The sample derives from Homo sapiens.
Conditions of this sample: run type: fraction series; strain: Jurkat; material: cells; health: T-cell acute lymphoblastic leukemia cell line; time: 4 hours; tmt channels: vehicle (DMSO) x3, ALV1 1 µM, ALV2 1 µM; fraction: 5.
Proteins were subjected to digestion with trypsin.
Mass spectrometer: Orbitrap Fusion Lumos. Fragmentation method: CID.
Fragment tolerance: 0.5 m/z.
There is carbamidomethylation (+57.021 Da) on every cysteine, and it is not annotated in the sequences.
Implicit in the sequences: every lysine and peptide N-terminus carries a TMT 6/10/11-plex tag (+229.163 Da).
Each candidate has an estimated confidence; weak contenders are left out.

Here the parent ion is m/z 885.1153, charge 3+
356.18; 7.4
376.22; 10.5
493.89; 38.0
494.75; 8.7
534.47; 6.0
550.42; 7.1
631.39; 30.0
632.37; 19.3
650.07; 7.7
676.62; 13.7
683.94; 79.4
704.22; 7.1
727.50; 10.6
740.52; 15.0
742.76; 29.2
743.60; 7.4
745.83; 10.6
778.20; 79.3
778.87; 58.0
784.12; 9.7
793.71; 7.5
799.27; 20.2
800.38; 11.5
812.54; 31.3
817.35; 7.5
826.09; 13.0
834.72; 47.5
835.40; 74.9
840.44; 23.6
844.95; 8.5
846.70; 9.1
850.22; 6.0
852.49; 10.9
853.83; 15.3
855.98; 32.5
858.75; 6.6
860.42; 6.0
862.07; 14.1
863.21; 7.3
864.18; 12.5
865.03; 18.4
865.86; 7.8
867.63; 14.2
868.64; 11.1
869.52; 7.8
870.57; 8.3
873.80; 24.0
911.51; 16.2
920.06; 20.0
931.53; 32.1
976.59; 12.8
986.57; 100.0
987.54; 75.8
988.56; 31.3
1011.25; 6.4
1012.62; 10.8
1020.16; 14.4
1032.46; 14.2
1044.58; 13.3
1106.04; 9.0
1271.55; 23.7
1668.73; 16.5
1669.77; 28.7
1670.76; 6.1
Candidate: NGM[+15.9949]TLLM[+15.9949]MGSADALPEEPSAK
P(correct): 0.45
Competing matches: NGM[+15.9949]TLLMM[+15.9949]GSADALPEEPSAK (0.35); NGMTLLM[+15.9949]M[+15.9949]GSADALPEEPSAK (0.10)
Too few site-determining ions to place the modification firmly.
Protein: Ubiquitin carboxyl-terminal hydrolase 14 (USP14, P54578) | Protein positions: 65-85
Peak annotations, assuming the first:
376.22,y1
493.89,y7++
534.47,y3
550.42,y8++
631.39,y4
778.20,b13++
834.72,b14++
986.57,y7
987.54,y7 iso1
1044.58,y18-H2O++